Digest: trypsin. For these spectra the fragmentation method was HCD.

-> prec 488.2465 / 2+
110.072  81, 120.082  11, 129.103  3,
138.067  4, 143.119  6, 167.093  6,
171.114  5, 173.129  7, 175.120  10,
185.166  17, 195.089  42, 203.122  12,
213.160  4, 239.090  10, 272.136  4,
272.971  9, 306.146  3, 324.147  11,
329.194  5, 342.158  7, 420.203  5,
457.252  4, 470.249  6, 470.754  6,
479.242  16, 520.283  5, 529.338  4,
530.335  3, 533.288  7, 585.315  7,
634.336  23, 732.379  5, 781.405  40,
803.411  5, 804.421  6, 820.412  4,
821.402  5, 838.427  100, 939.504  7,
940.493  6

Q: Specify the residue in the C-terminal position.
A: Arginine, R.

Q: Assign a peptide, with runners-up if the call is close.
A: HGFTIMNR 99%

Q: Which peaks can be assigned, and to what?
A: 110.072: imm. H | 120.082: imm. F | 167.093: a2 | 175.120: y1 | 195.089: b2 | 272.136: y2-NH3 | 306.146: internal GFT | 324.147: b3-H2O | 342.158: b3 | 420.203: y3 | 479.242: precursor-H2O^2+ | 533.288: y4 | 634.336: y5 | 781.405: y6 | 820.412: y7-H2O | 821.402: y7-NH3 | 838.427: y7
Probably mixed in: GLAFQQPGR, charge 2, m/z 487.27; its peaks: 171.114: b2 | 329.194: y3 | 457.252: y4 | 585.315: y5 | 732.379: y6